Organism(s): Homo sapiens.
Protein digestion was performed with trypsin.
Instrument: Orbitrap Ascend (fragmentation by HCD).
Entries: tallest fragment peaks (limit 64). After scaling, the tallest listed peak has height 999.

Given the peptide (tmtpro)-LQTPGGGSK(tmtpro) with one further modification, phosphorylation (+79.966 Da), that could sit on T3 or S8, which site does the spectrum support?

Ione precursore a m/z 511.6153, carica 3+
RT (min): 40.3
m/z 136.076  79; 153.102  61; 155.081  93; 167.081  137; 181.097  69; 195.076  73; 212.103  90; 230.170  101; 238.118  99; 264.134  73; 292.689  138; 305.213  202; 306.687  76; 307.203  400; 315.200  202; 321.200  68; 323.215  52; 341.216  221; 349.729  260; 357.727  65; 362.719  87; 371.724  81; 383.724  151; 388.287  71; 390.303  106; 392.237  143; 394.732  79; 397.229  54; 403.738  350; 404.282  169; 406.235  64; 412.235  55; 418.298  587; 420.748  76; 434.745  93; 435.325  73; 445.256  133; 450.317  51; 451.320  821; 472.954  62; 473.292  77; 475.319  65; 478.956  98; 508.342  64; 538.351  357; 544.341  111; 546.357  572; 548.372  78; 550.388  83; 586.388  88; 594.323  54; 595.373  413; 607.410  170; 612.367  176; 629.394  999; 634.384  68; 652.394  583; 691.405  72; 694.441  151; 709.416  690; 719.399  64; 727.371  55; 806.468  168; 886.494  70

The observation of y3+ at 595.373, y4+ at 652.394 and y5+ at 709.416 is consistent with T3 and inconsistent with S8. The residue carrying it is T3: (tmtpro)-LQT(ph)PGGGSK(tmtpro).

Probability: 99%
Interpreted peaks:
int. PG 155.081
int. PGG 212.103
intact tag 305.213
a1+ 390.303
y6-H2O++ 394.732
y6++ 403.738
b1+ 418.298
y7-H3PO4++ 445.256
y1+ 451.320
parent-H3PO4+++ 478.956
y2+ 538.351
b2+ 546.357
y3+ 595.373
b3-H3PO4+ 629.394
y4-H2O+ 634.384
y4+ 652.394
y5-H2O+ 691.405
y5+ 709.416
b3+ 727.371
y6+ 806.468